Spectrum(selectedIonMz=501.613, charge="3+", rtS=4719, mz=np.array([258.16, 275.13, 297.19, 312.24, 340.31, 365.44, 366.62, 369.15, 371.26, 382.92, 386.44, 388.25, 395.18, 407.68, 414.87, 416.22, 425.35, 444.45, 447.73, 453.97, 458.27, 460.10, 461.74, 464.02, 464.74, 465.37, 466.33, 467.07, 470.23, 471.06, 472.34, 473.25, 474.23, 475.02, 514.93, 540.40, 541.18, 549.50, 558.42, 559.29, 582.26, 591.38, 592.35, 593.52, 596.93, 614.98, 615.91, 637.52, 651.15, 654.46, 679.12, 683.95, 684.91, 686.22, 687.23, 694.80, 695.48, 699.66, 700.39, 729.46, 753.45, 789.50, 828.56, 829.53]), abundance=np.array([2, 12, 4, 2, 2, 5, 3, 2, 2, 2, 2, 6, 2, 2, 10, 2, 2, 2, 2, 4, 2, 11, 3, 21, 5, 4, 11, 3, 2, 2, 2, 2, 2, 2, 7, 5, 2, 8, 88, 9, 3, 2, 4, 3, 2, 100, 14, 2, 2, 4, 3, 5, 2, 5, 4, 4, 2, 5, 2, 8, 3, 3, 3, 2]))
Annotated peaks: 592.35 -> y5+; 729.46 -> y6+ +H; 828.56 -> y7+ +V; 414.87 -> y7++; 558.42 -> y10++ +STV; 614.98 -> y11++ +I; 275.13 -> b2+ +NC(cam); 388.25 -> b3+ +I; 829.53 -> y7+ iso1
Top candidate: NC(cam)ISTVVHQGLIR(+6)
Match probability: 99%
Modifications: carbamidomethylation on C2 and a heavy SILAC label on R13 | Explained intensity: 52% | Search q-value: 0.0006 | Protein: DNA-dependent protein kinase catalytic subunit (PRKDC, P78527) | Residues: 477-489 | Species: Homo sapiens | Observed mass: 1501.817 Da

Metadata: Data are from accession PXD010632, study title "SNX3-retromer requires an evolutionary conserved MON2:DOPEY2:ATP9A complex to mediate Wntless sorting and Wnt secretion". The sample under study is from Homo sapiens. Recorded for this sample: strain: RPE-1; material: cell lysate; extract: GFP nanotrap immunoprecipitation; silac channels: GFP (light), GFP-SNX3 (medium), GFP-SNX12 (heavy). enzyme=trypsin. Fragmentation: CID; instrument: LTQ Orbitrap Velos. Low-resolution MS/MS; allow 0.5 m/z on fragment masses.